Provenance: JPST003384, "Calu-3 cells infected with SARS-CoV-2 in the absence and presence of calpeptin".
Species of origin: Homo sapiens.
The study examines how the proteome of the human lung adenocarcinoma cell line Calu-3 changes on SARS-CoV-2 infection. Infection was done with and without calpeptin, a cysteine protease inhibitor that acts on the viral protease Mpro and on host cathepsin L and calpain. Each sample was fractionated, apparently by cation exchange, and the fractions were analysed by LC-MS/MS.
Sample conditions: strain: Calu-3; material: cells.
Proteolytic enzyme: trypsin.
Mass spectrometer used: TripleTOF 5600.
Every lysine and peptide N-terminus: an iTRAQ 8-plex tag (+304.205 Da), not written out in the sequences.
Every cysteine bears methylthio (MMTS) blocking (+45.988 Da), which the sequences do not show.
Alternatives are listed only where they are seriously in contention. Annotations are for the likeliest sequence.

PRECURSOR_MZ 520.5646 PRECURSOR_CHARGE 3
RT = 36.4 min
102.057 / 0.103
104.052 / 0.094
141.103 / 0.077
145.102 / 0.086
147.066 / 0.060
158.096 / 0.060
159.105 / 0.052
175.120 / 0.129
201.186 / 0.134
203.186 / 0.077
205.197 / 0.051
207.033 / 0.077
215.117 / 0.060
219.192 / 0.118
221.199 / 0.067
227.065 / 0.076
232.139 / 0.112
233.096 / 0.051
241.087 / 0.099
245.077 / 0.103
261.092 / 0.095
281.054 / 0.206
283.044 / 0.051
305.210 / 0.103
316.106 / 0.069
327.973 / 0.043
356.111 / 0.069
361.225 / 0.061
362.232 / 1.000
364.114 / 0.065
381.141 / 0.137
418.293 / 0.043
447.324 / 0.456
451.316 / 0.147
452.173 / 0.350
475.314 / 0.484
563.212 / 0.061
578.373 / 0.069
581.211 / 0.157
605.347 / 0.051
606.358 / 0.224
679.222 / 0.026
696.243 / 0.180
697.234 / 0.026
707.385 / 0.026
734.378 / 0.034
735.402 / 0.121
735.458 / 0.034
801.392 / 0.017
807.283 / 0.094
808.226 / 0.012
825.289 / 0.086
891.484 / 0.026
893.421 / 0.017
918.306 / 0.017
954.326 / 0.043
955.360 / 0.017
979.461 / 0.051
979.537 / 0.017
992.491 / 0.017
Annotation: 175.120 y1 +R; 232.139 y2 +G; 381.141 y3 +C; 452.173 y4 +A; 581.211 y5 +E; 696.243 y6 +D; 825.289 y7 +E; 954.326 y8 +E; 362.232 b1 +G; 475.314 b2 +I; 606.358 b3 +M; 735.402 b4 +E; 979.461 b6 +ED; 215.117 y2-17; 364.114 y3-17; 563.212 y5-18; 679.222 y6-17; 807.283 y7-18; 447.324 a2; 578.373 a3; 227.065 internal ED-18; 233.096 internal ME-28; 245.077 internal ED; 261.092 internal ME; 104.052 immonium M; 305.210 cleaved tag
Peptide: GIMEEDEACGR (confidence 0.99)
PTMs: only the fixed ones | Molecular formula: C54[13C]7H102N17[15N]O23S3 | Precursor error: -0.8 ppm | Explained intensity: 68% | Backbone bonds with an ion: 10 of 10 | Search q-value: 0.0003 | Measured neutral mass: 1558.672 Da | Order taken from the database: none